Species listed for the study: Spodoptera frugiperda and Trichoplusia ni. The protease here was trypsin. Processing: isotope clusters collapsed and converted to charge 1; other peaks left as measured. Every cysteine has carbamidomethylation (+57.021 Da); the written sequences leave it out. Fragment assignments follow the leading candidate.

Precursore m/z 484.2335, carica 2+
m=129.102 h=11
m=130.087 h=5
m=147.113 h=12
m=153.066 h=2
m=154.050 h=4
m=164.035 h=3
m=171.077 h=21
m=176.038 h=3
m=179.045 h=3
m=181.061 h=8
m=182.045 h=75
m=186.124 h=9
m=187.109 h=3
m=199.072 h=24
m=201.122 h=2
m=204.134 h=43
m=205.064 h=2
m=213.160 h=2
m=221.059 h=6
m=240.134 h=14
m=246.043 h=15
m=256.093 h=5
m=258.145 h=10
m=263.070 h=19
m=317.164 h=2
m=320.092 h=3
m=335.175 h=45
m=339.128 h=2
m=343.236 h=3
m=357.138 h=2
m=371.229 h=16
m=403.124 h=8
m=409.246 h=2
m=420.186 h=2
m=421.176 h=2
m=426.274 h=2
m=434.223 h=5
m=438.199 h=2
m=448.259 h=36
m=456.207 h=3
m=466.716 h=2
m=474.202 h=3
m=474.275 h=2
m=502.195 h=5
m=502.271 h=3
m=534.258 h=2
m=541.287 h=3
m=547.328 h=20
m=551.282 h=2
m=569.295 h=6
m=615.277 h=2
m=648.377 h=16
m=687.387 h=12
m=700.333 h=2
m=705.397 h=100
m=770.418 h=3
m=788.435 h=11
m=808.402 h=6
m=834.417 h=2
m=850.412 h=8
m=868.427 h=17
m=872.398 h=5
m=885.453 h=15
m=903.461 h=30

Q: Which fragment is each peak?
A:
y1 +K: 147.113
y2 +G: 204.134
y3 +M: 335.175
y4 +L: 448.259
y5 +V: 547.328
y6 +T: 648.377
y7 +G: 705.397
b2 +DM[+15.9949]: 263.070
b3 +G: 320.092
y1-H2O: 129.102
y1-NH3: 130.087
y2-H2O: 186.124
y2-NH3: 187.109
y3-H2O: 317.164
y7-H2O: 687.387
y8-CH4SO: 788.435
y8-H2O: 834.417
b2-CH4SO: 199.072
b3-CH4SO: 256.093
b4-CH4SO: 357.138
b5-CH4SO: 456.207
b5-H2O: 502.195
b6-CH4SO: 569.295
b6-H2O: 615.277
b7-CH4SO: 700.333
internal TV: 201.122
internal M[+15.9949]G: 205.064
internal VL: 213.160
internal GTV-H2O: 240.134
internal GTV: 258.145
internal GTVL: 371.229

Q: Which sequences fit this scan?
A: {"DM[+15.9949]GTVLMGK": 0.99}

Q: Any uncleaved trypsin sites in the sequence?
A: Count: 0.